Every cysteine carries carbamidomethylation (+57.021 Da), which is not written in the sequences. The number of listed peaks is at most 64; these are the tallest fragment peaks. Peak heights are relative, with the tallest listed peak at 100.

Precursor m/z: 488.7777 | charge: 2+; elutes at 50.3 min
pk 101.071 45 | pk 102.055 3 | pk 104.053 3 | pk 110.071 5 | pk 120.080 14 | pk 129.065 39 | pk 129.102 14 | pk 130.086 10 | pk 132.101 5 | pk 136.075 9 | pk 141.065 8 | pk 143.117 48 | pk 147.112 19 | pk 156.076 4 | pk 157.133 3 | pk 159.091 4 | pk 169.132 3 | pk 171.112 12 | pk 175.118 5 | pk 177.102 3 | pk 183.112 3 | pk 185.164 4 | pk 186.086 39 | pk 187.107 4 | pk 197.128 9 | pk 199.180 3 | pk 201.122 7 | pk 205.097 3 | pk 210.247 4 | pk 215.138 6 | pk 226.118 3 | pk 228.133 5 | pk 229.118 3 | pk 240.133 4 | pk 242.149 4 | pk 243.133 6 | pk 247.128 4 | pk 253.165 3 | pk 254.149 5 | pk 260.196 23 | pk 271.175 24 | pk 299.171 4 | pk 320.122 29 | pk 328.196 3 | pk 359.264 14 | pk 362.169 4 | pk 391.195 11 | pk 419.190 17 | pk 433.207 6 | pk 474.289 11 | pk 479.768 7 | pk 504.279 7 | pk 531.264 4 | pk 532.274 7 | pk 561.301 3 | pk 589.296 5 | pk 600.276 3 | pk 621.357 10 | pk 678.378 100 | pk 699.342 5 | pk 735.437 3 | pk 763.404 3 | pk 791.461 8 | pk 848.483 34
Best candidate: GAGLGFDVLK, probability 99%
Modifications: none
Calculated mass: 975.5389 Da
Matched intensity: 77%
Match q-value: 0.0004
Cleavage: one end was not made by the enzyme
Order not shown by the fragments: G1-A2
Peak assignments:
y1	147.112
y2	260.196
y3	359.264
y4	474.289
y5	621.357
y6	678.378
y7	791.461
y8	848.483
b2	129.065
b3	186.086
b4	299.171
y1-H2O	129.102
y1-NH3	130.086
b7-H2O	600.276
b8-H2O	699.342
a2	101.071
a4	271.175
precursor-H2O²⁺	479.768
internal-GL-CO	143.117
internal-GL	171.112
internal-GF-CO	177.102
internal-GF	205.097
internal-GLG	228.133
internal-AGL	242.149
internal-GFD	320.122
internal-FDV	362.169
internal-GFDV	419.190
internal-LGFD	433.207
imm(F)	120.080

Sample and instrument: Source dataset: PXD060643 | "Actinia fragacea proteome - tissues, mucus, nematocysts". Species: Actinia fragacea. Conditions of this sample: extract: SDT buffer protein extract, trypsin digest. The proteins underwent trypsin digestion. Measurements were performed with Q Exactive HF as the instrument.